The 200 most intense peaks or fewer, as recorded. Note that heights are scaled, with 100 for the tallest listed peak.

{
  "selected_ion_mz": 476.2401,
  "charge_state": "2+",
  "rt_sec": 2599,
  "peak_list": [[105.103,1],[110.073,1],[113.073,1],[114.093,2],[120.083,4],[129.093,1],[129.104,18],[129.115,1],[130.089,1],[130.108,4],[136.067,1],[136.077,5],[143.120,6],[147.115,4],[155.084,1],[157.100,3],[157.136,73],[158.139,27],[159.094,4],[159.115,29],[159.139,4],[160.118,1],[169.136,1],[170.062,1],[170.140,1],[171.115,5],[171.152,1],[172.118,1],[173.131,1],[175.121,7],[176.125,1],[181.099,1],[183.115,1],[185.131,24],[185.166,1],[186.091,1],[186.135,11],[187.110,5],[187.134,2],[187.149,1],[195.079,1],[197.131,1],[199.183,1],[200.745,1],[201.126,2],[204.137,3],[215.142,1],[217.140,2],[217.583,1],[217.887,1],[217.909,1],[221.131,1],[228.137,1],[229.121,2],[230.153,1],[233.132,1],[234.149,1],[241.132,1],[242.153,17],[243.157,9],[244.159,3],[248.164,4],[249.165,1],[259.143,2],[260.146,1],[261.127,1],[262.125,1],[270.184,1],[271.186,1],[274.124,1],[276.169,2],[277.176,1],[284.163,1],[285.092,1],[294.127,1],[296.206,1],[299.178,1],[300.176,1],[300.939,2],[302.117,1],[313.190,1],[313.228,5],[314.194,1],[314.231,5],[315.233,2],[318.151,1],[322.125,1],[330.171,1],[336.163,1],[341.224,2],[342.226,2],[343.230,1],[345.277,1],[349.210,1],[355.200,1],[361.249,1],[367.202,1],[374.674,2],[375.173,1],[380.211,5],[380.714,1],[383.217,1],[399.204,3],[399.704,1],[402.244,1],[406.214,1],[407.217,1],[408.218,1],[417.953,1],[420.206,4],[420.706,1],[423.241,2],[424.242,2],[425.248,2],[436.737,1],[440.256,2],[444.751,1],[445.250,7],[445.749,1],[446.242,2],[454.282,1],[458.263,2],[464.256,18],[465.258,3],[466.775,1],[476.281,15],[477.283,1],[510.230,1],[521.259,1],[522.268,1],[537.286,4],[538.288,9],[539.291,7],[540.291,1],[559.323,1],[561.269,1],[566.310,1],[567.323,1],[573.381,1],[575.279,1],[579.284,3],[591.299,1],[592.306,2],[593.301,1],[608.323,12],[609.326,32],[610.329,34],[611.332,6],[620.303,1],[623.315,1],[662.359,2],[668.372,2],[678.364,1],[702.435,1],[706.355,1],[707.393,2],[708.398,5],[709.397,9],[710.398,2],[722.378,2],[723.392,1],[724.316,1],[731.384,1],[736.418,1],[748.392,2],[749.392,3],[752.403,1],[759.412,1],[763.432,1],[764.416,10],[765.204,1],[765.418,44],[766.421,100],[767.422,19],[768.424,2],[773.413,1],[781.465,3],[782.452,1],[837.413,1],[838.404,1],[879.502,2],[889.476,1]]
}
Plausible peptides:
1. SVWDPYGK (90%)
Error: +16.7 ppm
Cleavages seen: 6 of 7
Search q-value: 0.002
Matched peaks:
y1-H2O+	129.104
y1-NH3+	130.089
y1-H2O+ isotope	130.108
Y immonium	136.077
y1+	147.115
W immonium	159.094
a2+	159.115
a2+ isotope	160.118
b2+	187.110
y2+	204.137
y3+	367.202
y6-NH3++	374.674
y6-NH3++ isotope	375.173
y4+	464.256
y4+ isotope	465.258
y5-H2O+	561.269
y5+	579.284
Likely co-fragmented peptide: ALGVANFTR, 2+, precursor 474.77. Ions: y1+ 175.121, b2+ 185.131, b3+ 242.153, y2+ 276.169, b4+ 341.224, y3+ 423.241, y4+ 537.286, y5+ 608.323, y6+ 707.393, y7+ 764.416

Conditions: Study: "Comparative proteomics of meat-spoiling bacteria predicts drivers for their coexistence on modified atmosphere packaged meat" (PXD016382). Sample details: material: bacterial cells; medium: meat simulation medium; time: exponential growth phase. Proteins were proteolysed with trypsin. Precursors were fragmented using HCD; instrument: Q Exactive HF-X.